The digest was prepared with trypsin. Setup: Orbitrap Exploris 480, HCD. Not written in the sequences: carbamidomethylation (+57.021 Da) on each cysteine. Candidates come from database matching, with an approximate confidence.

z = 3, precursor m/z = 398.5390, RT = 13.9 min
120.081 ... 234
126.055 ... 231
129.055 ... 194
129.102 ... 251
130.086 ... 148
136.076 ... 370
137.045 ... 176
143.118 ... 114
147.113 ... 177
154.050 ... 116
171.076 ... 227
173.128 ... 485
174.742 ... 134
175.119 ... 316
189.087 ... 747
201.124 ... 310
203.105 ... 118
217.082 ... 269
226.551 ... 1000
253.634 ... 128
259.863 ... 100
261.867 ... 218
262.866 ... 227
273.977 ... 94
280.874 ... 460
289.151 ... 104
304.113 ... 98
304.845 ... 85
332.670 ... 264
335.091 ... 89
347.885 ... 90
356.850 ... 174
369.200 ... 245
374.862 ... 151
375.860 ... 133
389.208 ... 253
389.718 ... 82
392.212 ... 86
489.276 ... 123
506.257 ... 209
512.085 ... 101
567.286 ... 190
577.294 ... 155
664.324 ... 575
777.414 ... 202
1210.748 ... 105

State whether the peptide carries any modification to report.
No.

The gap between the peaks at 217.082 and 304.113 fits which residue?
The gap is 87.031, which matches serine (S), residue mass 87.032.

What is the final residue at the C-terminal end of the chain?
Arginine [R].

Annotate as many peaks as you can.
175.119 y(1) | 369.200 y(3) | 506.257 y(4) | 253.634 y(4)++ | 577.294 y(5) | 289.151 y(5)++ | 664.324 y(6) | 332.670 y(6)++ | 777.414 y(7) | 389.208 y(7)++ | 489.276 y(9)++ | 217.082 b(2) | 304.113 b(3) | 189.087 a(2)

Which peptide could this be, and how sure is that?
SESLLSAHHGR
Estimated confidence: firm
Other candidates: -

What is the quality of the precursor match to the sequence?
Using the theoretical m/z of 398.5389, one obtains an error of +0.2 ppm.

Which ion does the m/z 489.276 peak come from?
The signal at m/z 489.276 is annotated y(9)++: the last 9 residues (SLLSAHHGR), charge 2+.